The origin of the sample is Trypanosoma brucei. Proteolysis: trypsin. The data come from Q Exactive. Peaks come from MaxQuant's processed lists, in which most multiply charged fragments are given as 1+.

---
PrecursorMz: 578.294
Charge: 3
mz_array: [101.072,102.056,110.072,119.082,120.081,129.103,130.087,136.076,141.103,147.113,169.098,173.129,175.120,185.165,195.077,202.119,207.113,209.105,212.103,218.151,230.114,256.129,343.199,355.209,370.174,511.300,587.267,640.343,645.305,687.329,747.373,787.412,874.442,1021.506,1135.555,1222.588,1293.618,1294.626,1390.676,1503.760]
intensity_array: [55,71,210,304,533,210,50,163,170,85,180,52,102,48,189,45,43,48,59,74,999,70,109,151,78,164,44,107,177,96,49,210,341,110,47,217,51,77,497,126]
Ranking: {"TQIPASNFSFEGVHAK": "very strong, 99%"}
Mods: none
Chemical formula: C78H117N21O24
Theoretical neutral mass: 1731.8580 Da
Protein's organism: Trypanosoma brucei
Order not shown by the fragments: T1-Q2, A5-S6, G12-V13
Peak identities: 147.113: y1; 218.151: y2; 355.209: y3; 511.300: y5; 640.343: y6; 787.412: y7; 874.442: y8; 1021.506: y9; 1135.555: y10; 1293.618: y12; 1390.676: y13; 1503.760: y14; 230.114: b2; 343.199: b3; 129.103: y1-H2O; 130.087: y1-NH3; 687.329: y13-NH3++; 212.103: b2-H2O; 202.119: a2; 141.103: internal PA-CO; 169.098: internal PA; 209.105: internal HA; 256.129: internal PAS; 370.174: internal PASN; 101.072: immonium Q; 102.056: immonium E; 110.072: immonium H; 120.081: immonium F; 1294.626: y12 isotope